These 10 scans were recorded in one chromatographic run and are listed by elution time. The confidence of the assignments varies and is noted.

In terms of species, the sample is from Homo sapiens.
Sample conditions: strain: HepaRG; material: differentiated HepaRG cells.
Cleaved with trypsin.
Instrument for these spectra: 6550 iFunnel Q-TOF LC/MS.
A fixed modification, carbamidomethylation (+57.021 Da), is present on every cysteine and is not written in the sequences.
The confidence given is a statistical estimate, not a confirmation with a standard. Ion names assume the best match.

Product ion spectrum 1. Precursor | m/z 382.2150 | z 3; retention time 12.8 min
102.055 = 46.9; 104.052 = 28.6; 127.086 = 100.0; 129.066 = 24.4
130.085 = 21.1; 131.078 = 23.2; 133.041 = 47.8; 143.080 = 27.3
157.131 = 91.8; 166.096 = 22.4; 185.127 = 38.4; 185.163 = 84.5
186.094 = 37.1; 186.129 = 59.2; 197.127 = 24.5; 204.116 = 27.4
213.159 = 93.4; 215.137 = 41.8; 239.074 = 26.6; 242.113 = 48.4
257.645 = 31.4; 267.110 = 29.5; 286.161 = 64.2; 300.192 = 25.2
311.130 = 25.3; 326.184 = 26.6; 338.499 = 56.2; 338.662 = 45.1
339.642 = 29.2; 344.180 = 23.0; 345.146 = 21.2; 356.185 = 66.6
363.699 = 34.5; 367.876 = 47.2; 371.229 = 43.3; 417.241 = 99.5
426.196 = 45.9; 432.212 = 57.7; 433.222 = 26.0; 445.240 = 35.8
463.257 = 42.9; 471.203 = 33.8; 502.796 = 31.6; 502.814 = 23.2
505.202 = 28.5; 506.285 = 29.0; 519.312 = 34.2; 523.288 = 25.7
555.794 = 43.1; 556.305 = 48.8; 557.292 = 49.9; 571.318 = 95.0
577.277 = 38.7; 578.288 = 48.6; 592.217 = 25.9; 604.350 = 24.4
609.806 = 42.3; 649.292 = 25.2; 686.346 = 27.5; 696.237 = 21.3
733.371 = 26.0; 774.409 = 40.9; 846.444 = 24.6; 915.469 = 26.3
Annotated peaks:
- y4, 417.241
- y7, 774.409
- y10++, 523.288
- b2, 213.159
- b3, 300.192
- b4, 371.229
- b6, 557.292
- y1-NH3, 130.085
- y5-NH3, 571.318
- y5-NH3++, 286.161
- y6-NH3, 686.346
- b7-NH3++, 356.185
- a2, 185.163
Proposed sequence: VLSAADK[+43.0058]GNVK
Probability: 65%
Other candidates: VLSAADKGNVK[+43.0058] (confidence 20%)
Same sequence; the site is what is uncertain.
Neutral mass: 1143.623 Da

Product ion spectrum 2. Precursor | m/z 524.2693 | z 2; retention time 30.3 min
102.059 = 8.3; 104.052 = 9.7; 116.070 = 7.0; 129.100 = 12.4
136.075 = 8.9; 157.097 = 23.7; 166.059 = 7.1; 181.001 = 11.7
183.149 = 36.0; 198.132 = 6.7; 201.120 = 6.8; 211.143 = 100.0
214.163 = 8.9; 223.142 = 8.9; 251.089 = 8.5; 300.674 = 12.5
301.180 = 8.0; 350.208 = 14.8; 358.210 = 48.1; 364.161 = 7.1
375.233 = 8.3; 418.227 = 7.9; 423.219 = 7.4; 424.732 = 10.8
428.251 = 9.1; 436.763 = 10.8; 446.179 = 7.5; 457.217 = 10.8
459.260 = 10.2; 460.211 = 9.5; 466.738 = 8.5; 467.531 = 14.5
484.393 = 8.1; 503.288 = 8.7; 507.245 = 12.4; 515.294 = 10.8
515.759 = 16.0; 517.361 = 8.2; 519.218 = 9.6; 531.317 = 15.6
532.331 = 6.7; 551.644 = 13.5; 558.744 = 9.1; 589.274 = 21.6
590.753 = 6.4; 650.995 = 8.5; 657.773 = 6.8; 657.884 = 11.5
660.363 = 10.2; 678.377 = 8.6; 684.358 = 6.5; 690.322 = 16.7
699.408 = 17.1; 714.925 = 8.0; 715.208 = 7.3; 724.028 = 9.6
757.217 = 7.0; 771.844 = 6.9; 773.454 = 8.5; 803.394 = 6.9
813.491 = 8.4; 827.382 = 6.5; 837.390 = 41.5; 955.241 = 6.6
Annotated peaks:
- y3, 364.161
- y5, 589.274
- y6, 690.322
- y7, 837.390
- b2, 211.143
- b3, 358.210
- b4, 459.260
- y8-H2O++, 466.738
- b7-NH3, 827.382
- a2, 183.149
- p-NH3++, 515.759
Proposed sequence: PLFTPQCGK
Probability: 95%
Calculated mass: 1046.5219 Da; Neutral mass: 1046.524 Da; Specificity: one end was not made by the enzyme

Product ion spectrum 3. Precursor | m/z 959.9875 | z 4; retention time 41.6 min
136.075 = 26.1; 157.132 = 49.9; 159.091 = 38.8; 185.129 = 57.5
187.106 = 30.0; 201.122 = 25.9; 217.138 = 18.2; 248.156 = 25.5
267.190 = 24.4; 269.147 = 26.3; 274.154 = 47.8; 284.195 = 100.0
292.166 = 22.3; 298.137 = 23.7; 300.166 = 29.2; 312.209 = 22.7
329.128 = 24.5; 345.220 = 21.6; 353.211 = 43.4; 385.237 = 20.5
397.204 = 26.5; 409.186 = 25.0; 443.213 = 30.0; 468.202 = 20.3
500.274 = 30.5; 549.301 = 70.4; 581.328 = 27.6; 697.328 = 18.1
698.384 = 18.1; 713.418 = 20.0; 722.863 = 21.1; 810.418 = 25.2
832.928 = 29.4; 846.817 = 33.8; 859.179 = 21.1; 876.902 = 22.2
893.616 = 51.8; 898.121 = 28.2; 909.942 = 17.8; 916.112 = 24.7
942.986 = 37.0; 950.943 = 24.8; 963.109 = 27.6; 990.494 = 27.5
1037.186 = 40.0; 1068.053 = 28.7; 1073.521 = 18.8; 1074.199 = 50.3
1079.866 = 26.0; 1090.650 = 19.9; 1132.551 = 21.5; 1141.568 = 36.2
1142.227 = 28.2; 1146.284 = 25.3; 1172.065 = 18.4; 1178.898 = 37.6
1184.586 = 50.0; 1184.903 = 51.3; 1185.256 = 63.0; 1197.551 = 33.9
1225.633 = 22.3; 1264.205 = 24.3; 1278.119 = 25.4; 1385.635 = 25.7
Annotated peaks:
- y2, 248.156
- y5, 549.301
- y13, 1385.635
- y16++, 876.902
- y31+++, 1141.568
- y32+++, 1184.586
- b2, 185.129
- b3, 284.195
- b5, 500.274
- b22++, 1225.633
- b6-H2O, 581.328
- a2, 157.132
- Y immonium, 136.075
Proposed sequence: AIVESVESCEISLRPLLVSHVMACGGNTLYPGFTK at M+2
Probability: 60%
Neutral mass: 3835.921 Da (M+2 peak)

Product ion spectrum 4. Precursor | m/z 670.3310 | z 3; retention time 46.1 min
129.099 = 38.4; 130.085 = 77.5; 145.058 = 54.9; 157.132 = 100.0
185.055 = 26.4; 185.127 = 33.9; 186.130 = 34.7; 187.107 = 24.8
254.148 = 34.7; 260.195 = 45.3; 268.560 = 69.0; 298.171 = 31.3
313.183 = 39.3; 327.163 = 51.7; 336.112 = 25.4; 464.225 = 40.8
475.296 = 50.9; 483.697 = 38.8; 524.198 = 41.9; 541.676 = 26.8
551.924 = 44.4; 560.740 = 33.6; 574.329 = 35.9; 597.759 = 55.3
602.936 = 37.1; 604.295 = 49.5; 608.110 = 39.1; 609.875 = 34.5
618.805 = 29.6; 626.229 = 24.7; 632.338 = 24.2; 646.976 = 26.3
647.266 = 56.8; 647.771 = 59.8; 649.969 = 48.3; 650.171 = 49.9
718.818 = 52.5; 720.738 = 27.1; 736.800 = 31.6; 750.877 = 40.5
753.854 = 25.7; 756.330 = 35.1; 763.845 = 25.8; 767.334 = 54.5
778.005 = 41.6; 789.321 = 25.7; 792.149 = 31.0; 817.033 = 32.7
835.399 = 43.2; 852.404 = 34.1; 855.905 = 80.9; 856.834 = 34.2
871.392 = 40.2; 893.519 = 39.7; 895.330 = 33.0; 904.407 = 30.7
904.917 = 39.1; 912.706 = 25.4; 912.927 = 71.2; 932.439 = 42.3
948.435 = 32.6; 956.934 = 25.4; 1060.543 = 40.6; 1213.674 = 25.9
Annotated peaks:
- y2, 260.195
- y11, 1213.674
- y13++, 763.845
- y15++, 855.905
- y16++, 912.927
- b2, 185.127
- y1-NH3, 130.085
- y16-NH3++, 904.407
- a2, 157.132
Proposed sequence: ALNALCDGLIDELNQALK with a potassium ion in place of a proton (+37.956 Da); the site is not settled
Probability: 25%
Neutral mass: 2007.971 Da

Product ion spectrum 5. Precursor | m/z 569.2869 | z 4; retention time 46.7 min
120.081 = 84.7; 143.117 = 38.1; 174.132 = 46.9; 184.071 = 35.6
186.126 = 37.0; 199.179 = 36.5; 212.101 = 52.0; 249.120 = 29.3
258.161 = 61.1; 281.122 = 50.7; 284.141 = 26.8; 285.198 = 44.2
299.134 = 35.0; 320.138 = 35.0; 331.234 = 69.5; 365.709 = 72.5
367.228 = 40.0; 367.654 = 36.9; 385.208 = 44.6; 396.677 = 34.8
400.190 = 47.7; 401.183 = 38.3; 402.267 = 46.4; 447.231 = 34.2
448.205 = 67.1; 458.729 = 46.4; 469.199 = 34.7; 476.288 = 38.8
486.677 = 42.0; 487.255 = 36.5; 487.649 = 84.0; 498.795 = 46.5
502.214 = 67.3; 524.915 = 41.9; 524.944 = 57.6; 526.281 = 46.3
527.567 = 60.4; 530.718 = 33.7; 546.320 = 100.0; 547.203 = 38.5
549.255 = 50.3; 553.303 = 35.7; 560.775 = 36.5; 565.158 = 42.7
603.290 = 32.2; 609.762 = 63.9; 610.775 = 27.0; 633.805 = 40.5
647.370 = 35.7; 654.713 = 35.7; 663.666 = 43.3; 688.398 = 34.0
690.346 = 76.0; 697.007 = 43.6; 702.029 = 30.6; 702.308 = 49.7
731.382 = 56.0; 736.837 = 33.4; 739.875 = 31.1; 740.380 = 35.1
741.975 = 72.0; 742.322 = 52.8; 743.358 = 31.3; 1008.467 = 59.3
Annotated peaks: no ion series assigned
Proposed sequence: not identified
Neutral mass: 2273.118 Da

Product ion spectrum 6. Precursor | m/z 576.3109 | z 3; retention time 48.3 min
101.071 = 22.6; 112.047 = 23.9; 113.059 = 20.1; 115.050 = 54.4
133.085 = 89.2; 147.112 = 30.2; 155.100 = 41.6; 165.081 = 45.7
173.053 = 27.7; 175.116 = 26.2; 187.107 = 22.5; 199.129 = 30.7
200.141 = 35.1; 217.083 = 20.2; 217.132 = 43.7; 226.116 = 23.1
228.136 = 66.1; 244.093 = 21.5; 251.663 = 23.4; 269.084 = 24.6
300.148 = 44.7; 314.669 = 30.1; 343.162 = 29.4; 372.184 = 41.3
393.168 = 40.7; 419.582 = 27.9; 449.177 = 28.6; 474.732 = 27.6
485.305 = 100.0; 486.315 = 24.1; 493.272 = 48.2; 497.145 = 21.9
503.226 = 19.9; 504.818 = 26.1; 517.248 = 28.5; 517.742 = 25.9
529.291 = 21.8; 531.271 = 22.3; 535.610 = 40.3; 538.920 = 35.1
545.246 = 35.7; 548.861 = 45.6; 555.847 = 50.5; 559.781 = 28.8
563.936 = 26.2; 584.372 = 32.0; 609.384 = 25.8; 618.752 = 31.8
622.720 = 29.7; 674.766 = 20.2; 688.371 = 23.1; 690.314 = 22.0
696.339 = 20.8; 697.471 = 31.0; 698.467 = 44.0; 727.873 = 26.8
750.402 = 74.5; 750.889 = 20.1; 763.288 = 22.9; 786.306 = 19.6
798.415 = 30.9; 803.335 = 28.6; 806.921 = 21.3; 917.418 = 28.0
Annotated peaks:
- y1, 147.112
- y4, 485.305
- y5, 584.372
- y6, 697.471
- y12++, 750.402
- b1, 115.050
- b2, 228.136
- y13-NH3++, 798.415
- a2, 200.141
- int PFWN, 545.246
- int PFWNEE, 803.335
- Q immonium, 101.071
Proposed sequence: [+43.0058]-ALPFWNEEIVPQIK
Probability: 40%
Neutral mass: 1725.911 Da

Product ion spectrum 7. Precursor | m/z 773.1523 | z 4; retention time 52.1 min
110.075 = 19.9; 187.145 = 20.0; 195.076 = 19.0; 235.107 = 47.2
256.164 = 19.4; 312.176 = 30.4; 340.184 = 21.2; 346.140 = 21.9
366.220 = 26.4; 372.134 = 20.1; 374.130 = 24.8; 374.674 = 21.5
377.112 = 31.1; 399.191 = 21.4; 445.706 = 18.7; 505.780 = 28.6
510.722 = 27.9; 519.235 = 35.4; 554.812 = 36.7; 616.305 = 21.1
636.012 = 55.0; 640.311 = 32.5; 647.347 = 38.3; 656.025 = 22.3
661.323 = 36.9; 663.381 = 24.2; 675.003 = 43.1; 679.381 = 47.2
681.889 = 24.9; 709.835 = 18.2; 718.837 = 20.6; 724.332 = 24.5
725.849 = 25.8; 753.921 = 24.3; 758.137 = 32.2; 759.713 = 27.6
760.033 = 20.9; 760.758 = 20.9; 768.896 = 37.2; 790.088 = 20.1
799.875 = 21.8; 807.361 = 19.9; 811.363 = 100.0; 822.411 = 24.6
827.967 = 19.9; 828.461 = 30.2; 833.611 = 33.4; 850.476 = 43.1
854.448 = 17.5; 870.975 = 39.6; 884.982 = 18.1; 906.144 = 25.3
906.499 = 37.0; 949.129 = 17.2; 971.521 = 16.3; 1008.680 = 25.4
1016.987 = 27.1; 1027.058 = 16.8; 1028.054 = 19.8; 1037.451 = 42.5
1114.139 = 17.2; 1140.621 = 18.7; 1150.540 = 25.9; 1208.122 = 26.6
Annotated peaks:
- y2, 312.176
- y11++, 554.812
- y14++, 753.921
- y16++, 870.975
- y17++, 906.499
- y18+++, 647.347
- y19++, 1027.058
- b6, 724.332
- b7, 811.363
- b9, 1037.451
- b9++, 519.235
- b10, 1150.540
- b13++, 718.837
- b17+++, 661.323
- b8-H2O++, 445.706
- b9-NH3++, 510.722
- b13-H2O++, 709.835
- p-NH3++++, 768.896
- int ALA, 256.164
- int PEL, 340.184
Proposed sequence: RFGSEFSPELQASFQK[+43.0058]VVTGVANALAHR
Probability: 30%
Neutral mass: 3088.580 Da

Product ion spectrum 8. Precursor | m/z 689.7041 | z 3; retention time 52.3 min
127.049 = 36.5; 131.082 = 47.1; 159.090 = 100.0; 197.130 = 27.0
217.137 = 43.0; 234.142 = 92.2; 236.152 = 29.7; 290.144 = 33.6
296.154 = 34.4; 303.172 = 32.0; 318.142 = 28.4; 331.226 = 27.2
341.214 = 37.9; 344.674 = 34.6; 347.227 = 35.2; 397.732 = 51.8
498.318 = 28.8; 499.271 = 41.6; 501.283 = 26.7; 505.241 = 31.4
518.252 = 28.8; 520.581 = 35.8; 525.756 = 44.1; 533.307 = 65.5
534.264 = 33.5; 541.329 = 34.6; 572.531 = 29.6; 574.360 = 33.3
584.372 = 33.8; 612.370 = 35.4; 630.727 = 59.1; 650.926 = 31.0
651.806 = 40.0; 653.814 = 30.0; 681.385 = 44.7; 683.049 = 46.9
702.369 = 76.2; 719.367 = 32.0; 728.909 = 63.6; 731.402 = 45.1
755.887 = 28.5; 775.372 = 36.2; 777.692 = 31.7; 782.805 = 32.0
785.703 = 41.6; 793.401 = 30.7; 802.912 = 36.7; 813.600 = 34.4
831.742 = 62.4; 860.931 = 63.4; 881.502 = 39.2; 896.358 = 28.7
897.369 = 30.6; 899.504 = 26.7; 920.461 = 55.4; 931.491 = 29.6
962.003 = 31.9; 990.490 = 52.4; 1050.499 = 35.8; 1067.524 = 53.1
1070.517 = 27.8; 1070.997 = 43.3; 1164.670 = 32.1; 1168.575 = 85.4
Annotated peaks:
- y2, 234.142
- y3, 347.227
- y4, 533.307
- y7, 920.461
- y8, 1067.524
- y8++, 534.264
- y9, 1168.575
- b6, 541.329
- b7, 612.370
- b10, 899.504
- y6-NH3, 775.372
- y8-NH3, 1050.499
- y8-NH3++, 525.756
- y12-H2O++, 719.367
- b8-H2O, 681.385
- b10-H2O, 881.502
- a7, 584.372
- W immonium, 159.090
Proposed sequence: IGGSILASLSTFQQMWISK
Probability: 90%
Calculated mass: 2066.0870 Da; Neutral mass: 2066.090 Da; Specificity: one end was not made by the enzyme

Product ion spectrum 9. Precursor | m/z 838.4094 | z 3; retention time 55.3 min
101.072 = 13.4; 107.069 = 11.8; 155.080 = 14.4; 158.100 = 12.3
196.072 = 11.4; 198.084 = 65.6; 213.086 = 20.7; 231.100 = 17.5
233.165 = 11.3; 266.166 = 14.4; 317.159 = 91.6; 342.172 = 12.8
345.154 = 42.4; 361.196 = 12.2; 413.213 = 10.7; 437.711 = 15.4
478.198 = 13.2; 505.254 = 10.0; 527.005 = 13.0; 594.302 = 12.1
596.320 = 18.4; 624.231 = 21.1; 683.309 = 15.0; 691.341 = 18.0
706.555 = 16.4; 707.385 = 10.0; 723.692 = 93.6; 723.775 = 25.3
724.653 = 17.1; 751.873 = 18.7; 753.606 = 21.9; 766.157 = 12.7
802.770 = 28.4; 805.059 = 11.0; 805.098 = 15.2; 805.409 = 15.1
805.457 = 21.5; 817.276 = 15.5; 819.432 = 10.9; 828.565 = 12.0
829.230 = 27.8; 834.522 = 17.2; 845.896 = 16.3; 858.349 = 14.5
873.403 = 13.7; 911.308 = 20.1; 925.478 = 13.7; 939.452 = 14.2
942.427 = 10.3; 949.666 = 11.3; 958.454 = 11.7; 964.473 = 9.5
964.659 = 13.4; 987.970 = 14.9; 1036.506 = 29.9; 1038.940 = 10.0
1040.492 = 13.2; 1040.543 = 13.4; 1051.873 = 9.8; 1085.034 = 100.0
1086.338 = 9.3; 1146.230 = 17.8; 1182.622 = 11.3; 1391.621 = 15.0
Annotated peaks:
- y2, 361.196
- y6, 873.403
- y10++, 683.309
- y15++, 987.970
- y16++, 1036.506
- y17++, 1085.034
- y17+++, 723.692
- y19+++, 805.059
- b2, 198.084
- b3, 345.154
- a3, 317.159
- int PPVWN, 594.302
- int PVWNPI, 707.385
Proposed sequence: [+43.0058]-GPFPPVWNPITYLDHNNFWR
Probability: 40%
Neutral mass: 2512.206 Da

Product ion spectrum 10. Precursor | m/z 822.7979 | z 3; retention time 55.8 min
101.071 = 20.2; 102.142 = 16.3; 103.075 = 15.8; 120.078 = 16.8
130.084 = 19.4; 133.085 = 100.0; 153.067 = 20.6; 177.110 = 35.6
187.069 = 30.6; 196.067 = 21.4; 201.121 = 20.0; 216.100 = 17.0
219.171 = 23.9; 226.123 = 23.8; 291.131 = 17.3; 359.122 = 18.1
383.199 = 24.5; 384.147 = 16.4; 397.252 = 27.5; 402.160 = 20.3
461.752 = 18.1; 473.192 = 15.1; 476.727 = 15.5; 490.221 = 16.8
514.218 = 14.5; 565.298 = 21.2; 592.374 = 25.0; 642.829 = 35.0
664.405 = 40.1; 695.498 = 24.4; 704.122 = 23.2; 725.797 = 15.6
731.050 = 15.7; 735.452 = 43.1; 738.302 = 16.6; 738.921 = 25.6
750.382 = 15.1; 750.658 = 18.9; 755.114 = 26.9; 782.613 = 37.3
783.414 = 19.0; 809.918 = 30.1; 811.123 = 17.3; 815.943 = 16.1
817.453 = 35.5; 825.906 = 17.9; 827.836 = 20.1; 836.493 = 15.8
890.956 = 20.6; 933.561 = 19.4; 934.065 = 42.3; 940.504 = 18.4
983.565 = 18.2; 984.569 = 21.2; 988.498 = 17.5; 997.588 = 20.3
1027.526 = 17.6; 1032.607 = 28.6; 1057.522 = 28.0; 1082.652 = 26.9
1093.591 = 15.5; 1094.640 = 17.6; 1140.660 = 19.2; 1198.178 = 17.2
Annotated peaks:
- y3, 397.252
- y6, 664.405
- y7, 735.452
- y8, 836.493
- y9, 983.565
- y10, 1082.652
- y20++, 1032.607
- b2, 187.069
- b4, 402.160
- b5, 473.192
- b9, 940.504
- b10, 1027.526
- y1-NH3, 130.084
- b4-H2O, 384.147
- Q immonium, 101.071
- F immonium, 120.078
- y9 isotope, 984.569
Proposed sequence: ADSQAQLLLSTVVGVFTAPGLHLK at M+1
Probability: 85%
Calculated mass: 2464.3690 Da; Neutral mass: 2465.372 Da (M+1 peak)